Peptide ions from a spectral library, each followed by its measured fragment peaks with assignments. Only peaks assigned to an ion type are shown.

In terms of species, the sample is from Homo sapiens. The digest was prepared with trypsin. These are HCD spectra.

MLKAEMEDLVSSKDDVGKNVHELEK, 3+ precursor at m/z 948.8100
217.137 52 a2
245.132 12 b2
373.226 7 b3
389.239 10 y3
444.264 26 b4
518.284 11 y4
576.824 8 y10^2+
655.345 9 y5
842.935 13 y15^2+
867.433 49 y23^3+
1053.568 23 y9
1136.557 13 y20^2+
1137.057 26 y20^2+ isotope
1201.067 20 y21^2+
1201.574 45 y21^2+ isotope
1228.091 9 y22-17^2+
1236.600 56 y22^2+
1237.094 100 y22^2+ isotope
1267.660 13 y11
1292.143 11 y23-17^2+
1300.638 22 y23^2+
1382.697 9 y12
1684.859 10 y15
Confidence: 0.99

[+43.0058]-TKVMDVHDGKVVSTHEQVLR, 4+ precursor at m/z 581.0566
175.119 52 y1
186.123 13 GK internal
187.108 10 VS internal
203.121 41 VM-28 internal
228.134 63 QV internal
231.116 15 VM internal
237.135 23 VH internal
247.074 19 MD internal
253.093 32 HD internal
256.129 72 b2-17
273.156 49 b2
288.203 15 y2
346.143 51 VMD internal
352.161 19 DVH internal
355.197 14 b3-17
372.224 17 b3
387.271 13 y3
391.219 53 y6^2+
400.219 19 DGKV internal
438.213 11 HDGK internal
467.188 10 DVHD internal
483.200 9 MDVH internal
485.259 20 y8^2+
515.330 51 y4
534.794 19 y9^2+
535.622 69 y14^3+
568.644 35 y15^3+
584.333 12 y10^2+
606.987 28 y16^3+
644.372 100 y5
650.666 46 y17^3+
676.886 31 y12^2+
683.690 38 y18^3+
734.399 48 y13^2+
781.432 57 y6
802.928 51 y14^2+
852.470 10 y15^2+
882.481 31 y7
909.976 26 y16^2+
969.510 87 y8
975.498 11 y17^2+
1068.579 55 y9
1167.646 30 y10
1352.761 12 y12
Confidence: 0.98